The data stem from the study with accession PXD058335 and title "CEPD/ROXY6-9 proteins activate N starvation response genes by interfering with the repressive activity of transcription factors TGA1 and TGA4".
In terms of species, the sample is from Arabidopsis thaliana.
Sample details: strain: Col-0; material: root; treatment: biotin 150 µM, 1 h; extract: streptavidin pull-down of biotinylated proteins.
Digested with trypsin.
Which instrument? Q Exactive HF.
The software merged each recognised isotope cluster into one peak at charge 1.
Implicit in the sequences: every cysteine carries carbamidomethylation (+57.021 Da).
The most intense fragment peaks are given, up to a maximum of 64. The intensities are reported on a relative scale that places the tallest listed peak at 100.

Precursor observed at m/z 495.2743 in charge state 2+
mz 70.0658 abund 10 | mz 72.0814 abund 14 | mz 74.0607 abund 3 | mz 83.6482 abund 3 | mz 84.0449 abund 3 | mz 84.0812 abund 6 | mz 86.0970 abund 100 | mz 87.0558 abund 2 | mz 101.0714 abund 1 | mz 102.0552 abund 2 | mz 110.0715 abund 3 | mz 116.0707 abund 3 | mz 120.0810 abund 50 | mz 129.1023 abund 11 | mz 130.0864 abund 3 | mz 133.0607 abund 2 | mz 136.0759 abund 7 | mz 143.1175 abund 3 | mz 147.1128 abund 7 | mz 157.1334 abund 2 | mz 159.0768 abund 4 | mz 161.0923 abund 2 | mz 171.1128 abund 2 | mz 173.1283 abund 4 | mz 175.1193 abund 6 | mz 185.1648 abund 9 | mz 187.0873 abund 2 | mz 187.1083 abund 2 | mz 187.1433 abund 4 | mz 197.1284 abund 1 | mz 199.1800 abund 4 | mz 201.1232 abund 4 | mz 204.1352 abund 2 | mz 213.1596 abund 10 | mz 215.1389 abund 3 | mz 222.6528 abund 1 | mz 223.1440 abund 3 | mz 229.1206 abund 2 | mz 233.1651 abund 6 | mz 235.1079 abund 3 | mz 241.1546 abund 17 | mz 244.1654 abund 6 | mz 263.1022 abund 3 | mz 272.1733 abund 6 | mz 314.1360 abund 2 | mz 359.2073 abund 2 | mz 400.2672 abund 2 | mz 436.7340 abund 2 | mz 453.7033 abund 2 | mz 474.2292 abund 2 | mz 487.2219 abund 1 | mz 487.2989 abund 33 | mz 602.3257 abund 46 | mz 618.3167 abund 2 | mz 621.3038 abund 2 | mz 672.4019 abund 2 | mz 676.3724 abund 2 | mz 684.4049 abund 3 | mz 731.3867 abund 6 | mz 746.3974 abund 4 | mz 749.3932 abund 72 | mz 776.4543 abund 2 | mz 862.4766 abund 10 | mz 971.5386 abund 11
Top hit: (fo)-VLFDSRPK
Est. probability: 80%
Measured neutral mass: 988.534 Da
What each peak is: 70.0658 imm P, 72.0814 imm V, 84.0812 imm K-NH3, 86.0970 imm L/I, 120.0810 imm F, 129.1023 y1-H2O, 130.0864 y1-NH3, 147.1128 y1, 213.1596 a2, 223.1440 b2-H2O, 235.1079 internal FD-CO, 241.1546 b2, 244.1654 y2, 263.1022 internal FD, 400.2672 y3, 487.2989 y4, 602.3257 y5, 731.3867 y6-H2O, 749.3932 y6, 862.4766 y7